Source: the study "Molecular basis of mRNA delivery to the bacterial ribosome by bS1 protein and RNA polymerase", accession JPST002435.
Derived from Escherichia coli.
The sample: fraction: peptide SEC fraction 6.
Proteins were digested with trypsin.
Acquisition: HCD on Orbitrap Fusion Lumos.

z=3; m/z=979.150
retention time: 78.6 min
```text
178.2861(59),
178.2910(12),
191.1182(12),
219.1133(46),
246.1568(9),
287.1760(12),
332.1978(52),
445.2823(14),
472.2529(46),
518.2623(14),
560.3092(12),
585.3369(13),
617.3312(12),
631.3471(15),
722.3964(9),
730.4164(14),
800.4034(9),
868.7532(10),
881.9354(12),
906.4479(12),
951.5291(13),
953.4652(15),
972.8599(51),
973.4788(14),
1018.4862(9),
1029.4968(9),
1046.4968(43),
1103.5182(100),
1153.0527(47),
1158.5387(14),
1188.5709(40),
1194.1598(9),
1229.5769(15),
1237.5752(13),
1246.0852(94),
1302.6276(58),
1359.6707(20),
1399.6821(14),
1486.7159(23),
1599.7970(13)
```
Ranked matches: {"FAIIDAVNGEE[Methyl]YLSGLAEC[Carbamidomethyl]FHLPEAR": "80%", "FAIIDAVNGE[Methyl]EYLSGLAEC[Carbamidomethyl]FHLPEAR": "5%"}
Localization is not certain.
Protein: Acetate kinase (ackA, P0A6A5)
Measured neutral mass: 2934.428 Da
Interpreted peaks, taking the likeliest candidate:
mz,ion
191.1182,a2
219.1133,b2
246.1568,y2
332.1978,b3
445.2823,b4
472.2529,y4
560.3092,b5
585.3369,y5
631.3471,b6
722.3964,y6
730.4164,b7
800.4034,y14^2+
868.7532,y23^3+
881.9354,y15^2+
906.4479,y24^3+
953.4652,y16^2+
973.4788,precursor-NH3^3+
1029.4968,y8
1046.4968,y18^2+
1103.5182,y19^2+
1153.0527,y20^2+
1158.5387,y9
1188.5709,y21^2+
1229.5769,y10
1237.5752,y22-NH3^2+
1246.0852,y22^2+
1302.6276,y23^2+
1399.6821,y12
1486.7159,y13
1599.7970,y14